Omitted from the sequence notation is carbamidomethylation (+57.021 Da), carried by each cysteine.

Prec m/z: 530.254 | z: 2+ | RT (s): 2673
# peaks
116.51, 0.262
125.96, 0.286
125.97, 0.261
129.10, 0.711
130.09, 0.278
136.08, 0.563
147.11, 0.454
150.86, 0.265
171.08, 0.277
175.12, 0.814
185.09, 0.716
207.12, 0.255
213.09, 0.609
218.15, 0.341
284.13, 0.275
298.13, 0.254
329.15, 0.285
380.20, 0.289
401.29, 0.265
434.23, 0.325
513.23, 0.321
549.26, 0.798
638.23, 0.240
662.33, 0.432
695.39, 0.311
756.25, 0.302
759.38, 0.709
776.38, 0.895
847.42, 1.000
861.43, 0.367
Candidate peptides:
- DPANLDSEAK, probability 99%
Modified residues: none
Share of listed intensity explained: 52%
Bond coverage: 7 of 9
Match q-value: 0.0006
Precursor neutral mass: 1058.493 Da
Peptide ends: one end was not made by the enzyme
Residues the ladder does not order: D1-P2, S7-E8
Fragment annotation: 129.10: y1-H2O; 130.09: y1-NH3; 147.11: y1; 185.09: a2; 213.09: b2; 218.15: y2; 284.13: b3; 434.23: y4; 549.26: y5; 662.33: y6; 776.38: y7; 847.42: y8

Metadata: The sample was obtained from Homo sapiens. Conditions of this sample: material: RNA pull-down eluate; treatment: bait: biotinylated antisense HILPS RNA (control). Digest: trypsin. Instrument and fragmentation method: Q Exactive, HCD.